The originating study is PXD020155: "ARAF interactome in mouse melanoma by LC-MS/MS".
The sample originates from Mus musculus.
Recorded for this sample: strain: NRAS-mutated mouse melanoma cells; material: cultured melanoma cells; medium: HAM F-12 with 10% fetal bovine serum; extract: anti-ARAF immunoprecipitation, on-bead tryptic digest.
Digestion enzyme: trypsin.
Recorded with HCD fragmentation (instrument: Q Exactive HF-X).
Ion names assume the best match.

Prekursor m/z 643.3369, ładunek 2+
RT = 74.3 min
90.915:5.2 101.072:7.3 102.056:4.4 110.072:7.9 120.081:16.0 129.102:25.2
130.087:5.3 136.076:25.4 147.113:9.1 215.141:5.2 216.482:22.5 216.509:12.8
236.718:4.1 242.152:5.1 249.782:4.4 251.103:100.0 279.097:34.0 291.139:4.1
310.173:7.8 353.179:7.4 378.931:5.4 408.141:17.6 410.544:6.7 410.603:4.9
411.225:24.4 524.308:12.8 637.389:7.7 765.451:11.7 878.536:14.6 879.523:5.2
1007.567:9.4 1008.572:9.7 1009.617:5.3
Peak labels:
| m/z | ion |
|---|---|
| 147.11 | y1 +K |
| 310.17 | y2 +Y |
| 411.23 | y3 +T |
| 524.31 | y4 +I |
| 637.39 | y5 +L |
| 765.45 | y6 +Q |
| 878.54 | y7 +L |
| 1007.57 | y8 +E |
| 279.10 | b2 +DY |
| 408.14 | b3 +E |
| 129.10 | y1-H2O |
| 130.09 | y1-NH3 |
| 251.10 | a2 |
| 215.14 | internal IT |
| 242.15 | internal LQ |
| 101.07 | imm Q |
| 102.06 | imm E |
| 136.08 | imm Y |
| 1008.57 | y8 isotope |
Best candidate: DYELQLITYK
P(correct): 99%
Modifications: none
Precursor mass error: -0.7 ppm
Matched intensity: 75%
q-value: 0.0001
From protein: Plectin (Plec, Q9QXS1)
Location: 1426-1435
Taxon: Mus musculus